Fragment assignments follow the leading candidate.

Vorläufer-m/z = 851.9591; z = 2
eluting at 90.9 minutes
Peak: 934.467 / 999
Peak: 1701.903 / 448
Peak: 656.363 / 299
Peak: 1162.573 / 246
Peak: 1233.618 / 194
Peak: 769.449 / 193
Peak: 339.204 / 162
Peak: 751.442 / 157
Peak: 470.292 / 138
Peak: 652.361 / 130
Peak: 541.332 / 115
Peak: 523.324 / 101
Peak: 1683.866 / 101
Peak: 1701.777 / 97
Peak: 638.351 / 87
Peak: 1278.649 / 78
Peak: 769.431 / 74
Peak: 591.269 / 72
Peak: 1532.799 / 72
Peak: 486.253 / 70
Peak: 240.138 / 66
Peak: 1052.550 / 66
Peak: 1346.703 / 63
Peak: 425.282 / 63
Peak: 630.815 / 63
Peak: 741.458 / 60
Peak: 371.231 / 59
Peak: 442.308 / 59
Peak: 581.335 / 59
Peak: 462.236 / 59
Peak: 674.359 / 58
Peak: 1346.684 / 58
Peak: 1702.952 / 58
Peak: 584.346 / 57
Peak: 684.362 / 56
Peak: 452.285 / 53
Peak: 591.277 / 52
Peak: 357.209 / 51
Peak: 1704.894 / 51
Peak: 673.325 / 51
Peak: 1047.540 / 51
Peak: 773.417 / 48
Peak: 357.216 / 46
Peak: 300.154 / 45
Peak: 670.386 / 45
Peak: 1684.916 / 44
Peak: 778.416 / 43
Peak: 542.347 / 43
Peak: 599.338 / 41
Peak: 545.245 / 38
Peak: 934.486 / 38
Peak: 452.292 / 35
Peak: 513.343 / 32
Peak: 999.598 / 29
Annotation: y4 = 462.236, y5 = 591.277, y8 = 934.467, y9 = 1047.540, y10 = 1162.573, y11 = 1233.618, y12 = 1346.703, y14 = 1532.799, b4 = 357.216, b5 = 470.292, b6 = 541.332, b7 = 656.363, b8 = 769.449, y6-NH3 = 673.325, b3-H2O = 240.138, b4-H2O = 339.204, b5-H2O = 452.285, b6-H2O = 523.324, b7-H2O = 638.351, b8-H2O = 751.442, a5 = 442.308, a6 = 513.343, a8 = 741.458, LAD internal = 300.154, SVLA internal = 371.231
Assignment: AVSVLADLPFVEEASR
Reliability: very strong
Other candidates: none
Modifications: none
Formula: C76H123N19O25
Calculated monoisotopic mass: 1701.8938 Da
Matched intensity: 62%
Bonds covered: 8 of 15
Neutral mass: 1701.904 Da

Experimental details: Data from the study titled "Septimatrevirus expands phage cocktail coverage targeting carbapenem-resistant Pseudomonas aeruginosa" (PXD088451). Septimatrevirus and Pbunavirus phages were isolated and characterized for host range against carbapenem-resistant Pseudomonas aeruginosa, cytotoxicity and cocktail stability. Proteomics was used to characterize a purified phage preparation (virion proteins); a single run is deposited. For digestion, trypsin was used. Instrument = timsTOF HT.